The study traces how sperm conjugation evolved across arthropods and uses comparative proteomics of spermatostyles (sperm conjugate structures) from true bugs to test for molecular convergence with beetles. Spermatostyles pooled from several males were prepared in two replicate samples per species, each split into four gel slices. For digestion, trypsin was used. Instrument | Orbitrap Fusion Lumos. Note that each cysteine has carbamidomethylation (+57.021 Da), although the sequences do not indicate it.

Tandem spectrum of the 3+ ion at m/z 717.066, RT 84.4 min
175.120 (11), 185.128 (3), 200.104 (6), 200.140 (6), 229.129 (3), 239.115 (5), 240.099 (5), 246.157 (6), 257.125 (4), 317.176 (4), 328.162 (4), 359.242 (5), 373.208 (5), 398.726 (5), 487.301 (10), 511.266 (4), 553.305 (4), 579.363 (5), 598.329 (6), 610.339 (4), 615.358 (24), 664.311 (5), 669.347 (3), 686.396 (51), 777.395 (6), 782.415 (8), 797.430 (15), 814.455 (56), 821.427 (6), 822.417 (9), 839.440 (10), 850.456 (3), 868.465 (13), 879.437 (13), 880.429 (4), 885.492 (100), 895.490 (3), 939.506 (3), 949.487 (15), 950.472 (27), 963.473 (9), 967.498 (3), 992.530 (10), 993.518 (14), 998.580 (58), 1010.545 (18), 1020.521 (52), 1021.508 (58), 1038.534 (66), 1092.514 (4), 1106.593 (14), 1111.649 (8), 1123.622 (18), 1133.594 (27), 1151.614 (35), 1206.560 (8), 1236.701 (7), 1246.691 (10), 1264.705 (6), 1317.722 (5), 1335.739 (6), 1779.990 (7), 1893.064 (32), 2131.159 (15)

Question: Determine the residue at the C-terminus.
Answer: Arginine (R).

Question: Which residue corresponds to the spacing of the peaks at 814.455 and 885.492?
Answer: The gap is 71.037, which matches alanine (A), residue mass 71.037.

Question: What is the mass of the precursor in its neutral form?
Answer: The expression (m/z − 1.00728) × 3 evaluates to 2148.176 Da.

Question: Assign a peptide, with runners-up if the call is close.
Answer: QQLTRPDGAAILAQAQQLAR, probability 99%

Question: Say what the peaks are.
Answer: y1 = 175.120, y2 = 246.157, y3 = 359.242, y4 = 487.301, y5 = 615.358, y6 = 686.396, y7 = 814.455, y8 = 885.492, y9 = 998.580, y17 = 1779.990, y18 = 1893.064, b2 = 257.125, b7 = 839.440, b9 = 967.498, b10 = 1038.534, b11 = 1151.614, b12 = 1264.705, b13 = 1335.739, y5-NH3 = 598.329, y7-NH3 = 797.430, y8-NH3 = 868.465, y12-NH3 = 1236.701, b2-H2O = 239.115, b2-NH3 = 240.099, b7-H2O = 821.427, b7-NH3 = 822.417, b8-NH3 = 879.437, b9-H2O = 949.487, b9-NH3 = 950.472, b10-H2O = 1020.521, b10-NH3 = 1021.508, b12-H2O = 1246.691, b13-H2O = 1317.722, a2 = 229.129, a9 = 939.506, a10 = 1010.545, a11 = 1123.622, AI internal = 185.128, AQ internal = 200.104, QAQ internal = 328.162

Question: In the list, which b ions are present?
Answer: b2, b7, b9, b10, b11, b12 and b13.

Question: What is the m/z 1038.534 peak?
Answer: m/z 1038.534, ion b10, the first 10 residues (QQLTRPDGAA), charge 1+.

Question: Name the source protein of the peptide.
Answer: Molybdopterin oxidoreductase domain-containing protein (g.22928, A0A1B6G8P4, Cuerna arida), residues 95 to 114.

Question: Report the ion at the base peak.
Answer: Ion: y8. m/z: 885.492. Corresponds to the last 8 residues (AQAQQLAR), charge 1+.